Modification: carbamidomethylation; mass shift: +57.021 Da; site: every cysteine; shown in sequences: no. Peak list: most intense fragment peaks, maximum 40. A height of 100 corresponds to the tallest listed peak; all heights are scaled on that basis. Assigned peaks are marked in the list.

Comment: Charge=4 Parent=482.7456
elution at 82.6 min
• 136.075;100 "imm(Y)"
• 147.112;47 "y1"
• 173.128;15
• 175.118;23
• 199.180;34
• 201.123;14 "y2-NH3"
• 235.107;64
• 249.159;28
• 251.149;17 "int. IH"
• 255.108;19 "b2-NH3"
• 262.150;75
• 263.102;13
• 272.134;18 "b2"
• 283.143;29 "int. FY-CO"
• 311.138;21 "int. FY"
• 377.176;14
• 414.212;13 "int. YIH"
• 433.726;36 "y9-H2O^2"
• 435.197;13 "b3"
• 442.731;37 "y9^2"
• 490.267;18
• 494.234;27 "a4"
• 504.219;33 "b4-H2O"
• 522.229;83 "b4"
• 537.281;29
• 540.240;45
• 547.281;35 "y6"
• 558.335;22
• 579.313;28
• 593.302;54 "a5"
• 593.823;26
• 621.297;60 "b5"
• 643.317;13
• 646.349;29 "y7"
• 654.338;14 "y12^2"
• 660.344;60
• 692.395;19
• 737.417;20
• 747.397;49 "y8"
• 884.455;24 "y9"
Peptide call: DRYSVFYIHTVGGTNAK
Conf.: 99%
Modifications: none | Theoretical neutral mass: 1926.9588 Da | Mass error: -2.9 ppm | Bond coverage: 9 of 16 | Neutral mass: 1926.953 Da | Stretches of unproven order: D1-R2, F6-I8, G12-A16

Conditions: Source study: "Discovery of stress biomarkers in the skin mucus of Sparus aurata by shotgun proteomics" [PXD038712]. Sample from Sparus aurata. Conditions of this sample: material: skin mucus; treatment: hypoxia. Protein digestion was performed with trypsin. Instrument = Q Exactive.